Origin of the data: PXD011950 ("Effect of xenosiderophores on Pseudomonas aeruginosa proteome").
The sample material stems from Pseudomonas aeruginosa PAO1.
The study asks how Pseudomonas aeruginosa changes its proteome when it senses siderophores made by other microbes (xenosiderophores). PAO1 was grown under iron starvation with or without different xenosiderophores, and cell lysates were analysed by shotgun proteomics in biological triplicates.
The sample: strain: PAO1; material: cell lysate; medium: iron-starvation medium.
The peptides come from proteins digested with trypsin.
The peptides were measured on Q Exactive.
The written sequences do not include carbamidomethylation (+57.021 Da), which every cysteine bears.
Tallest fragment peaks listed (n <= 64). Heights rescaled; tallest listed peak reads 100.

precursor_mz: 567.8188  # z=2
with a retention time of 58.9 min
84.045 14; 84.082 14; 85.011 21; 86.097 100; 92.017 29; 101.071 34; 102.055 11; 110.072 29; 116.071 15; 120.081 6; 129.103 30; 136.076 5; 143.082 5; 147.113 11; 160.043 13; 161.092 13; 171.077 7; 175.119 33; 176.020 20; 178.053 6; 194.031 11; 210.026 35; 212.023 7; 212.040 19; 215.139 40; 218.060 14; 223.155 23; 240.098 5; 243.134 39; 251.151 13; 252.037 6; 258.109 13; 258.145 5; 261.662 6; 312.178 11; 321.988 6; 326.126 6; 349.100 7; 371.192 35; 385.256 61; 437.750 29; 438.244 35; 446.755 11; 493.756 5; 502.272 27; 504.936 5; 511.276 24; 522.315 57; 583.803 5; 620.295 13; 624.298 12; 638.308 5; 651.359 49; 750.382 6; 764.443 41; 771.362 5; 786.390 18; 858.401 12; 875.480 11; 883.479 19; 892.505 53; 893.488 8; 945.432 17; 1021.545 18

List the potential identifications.
IEQLEHPLR
Probability correct: 0.99
Also possible: nothing close

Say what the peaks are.
175.119 = y1 | 385.256 = y3 | 522.315 = y4 | 261.662 = y4(2+) | 651.359 = y5 | 764.443 = y6 | 892.505 = y7 | 446.755 = y7(2+) | 1021.545 = y8 | 511.276 = y8(2+) | 243.134 = b2 | 371.192 = b3 | 750.382 = b6 | 875.480 = y7-NH3 | 437.750 = y7-H2O(2+) | 438.244 = y7-NH3(2+) | 502.272 = y8-H2O(2+) | 215.139 = a2 | 240.098 = int. EQ-H2O | 258.109 = int. EQ | 84.045 = E-H2O immonium | 86.097 = L/I immonium | 101.071 = Q immonium | 102.055 = E immonium | 110.072 = H immonium

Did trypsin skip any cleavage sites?
Zero missed sites.